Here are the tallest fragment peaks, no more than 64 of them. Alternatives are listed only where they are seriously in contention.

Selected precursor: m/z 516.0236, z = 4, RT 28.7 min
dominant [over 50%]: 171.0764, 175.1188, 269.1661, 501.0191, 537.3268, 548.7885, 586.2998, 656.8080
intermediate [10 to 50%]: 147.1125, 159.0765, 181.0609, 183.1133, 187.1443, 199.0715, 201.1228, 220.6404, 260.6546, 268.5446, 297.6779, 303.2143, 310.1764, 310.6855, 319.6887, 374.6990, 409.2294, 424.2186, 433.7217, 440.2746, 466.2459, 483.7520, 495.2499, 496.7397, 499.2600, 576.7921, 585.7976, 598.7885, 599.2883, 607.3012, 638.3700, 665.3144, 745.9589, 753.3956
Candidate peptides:
- GEKVEVSHVTLEDTPHRK - high, 90%
Modified residues: none
Chemical formula: C88H145N27O30
Theoretical neutral mass: 2060.0651 Da
Precursor error: +0.1 ppm
Bonds covered: 8 of 17
Precursor neutral mass: 2060.065 Da
Residues the ladder does not order: G1-H8, T10-E12
Fragment matches:
y1 147.1125
y2 303.2143
y3 440.2746
y3^2+ 220.6404
y4 537.3268
y4^2+ 269.1661
y5 638.3700
y5^2+ 319.6887
y6 753.3956
y9^2+ 548.7885
b8^2+ 433.7217
y4-17^2+ 260.6546
y5-18^2+ 310.6855
a2 159.0765

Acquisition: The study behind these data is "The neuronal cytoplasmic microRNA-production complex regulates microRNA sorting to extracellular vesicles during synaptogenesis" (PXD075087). Species of origin: Rattus norvegicus. Rat primary neurons lysed at 7DIV, immunoprecipitated with anti-TRBP antibody on protein G beads, on-bead trypsin digestion, C18 cleanup, nanoLC on Q Exactive Plus (140 min gradient, top10 DDA). Sample details: material: primary embryonic neurons; time: 7 days in vitro; treatment: TRBP antibody immunoprecipitation. The protein sample was treated with trypsin for digestion. Mass spectrometer used: Q Exactive Plus.